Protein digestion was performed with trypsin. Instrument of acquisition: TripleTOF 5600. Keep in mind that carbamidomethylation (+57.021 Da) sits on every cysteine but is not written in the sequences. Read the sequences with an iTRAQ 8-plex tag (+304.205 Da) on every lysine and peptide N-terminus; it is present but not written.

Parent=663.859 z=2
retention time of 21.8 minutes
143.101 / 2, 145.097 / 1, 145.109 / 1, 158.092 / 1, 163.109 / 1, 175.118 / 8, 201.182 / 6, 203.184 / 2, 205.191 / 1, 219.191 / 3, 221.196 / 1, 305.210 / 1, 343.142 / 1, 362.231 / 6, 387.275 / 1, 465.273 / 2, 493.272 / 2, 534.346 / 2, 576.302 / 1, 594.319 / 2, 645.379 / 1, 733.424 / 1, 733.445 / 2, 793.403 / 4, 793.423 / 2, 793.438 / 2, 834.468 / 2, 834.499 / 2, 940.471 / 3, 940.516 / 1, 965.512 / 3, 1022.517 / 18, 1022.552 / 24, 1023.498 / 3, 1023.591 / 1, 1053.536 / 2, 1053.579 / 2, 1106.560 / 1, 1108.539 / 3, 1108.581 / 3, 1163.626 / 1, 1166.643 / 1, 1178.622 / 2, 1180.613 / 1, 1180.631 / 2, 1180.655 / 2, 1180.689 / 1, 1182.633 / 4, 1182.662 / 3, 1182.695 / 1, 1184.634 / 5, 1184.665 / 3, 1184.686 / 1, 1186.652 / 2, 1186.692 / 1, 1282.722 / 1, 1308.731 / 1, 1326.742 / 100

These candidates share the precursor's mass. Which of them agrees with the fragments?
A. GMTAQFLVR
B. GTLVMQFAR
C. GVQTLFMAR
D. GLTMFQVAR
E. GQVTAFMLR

A, sequence GMTAQFLVR. How many b and y ions does each candidate match? 12 for A, 3 for B, 3 for C, 3 for D and 3 for E.

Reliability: 0.99
Matched peaks: y1-17 (158.09) | y1 (175.12) | whole tag (305.21) | b1 (362.23) | y3 (387.28) | a2 (465.27) | b2 (493.27) | y4 (534.35) | b3-18 (576.30) | b3 (594.32) | y5-17 (645.38) | y6 (733.45) | b5 (793.42) | y7 (834.47) | b6 (940.47) | y8 (965.51) | b7 (1053.58) | parent (1326.74)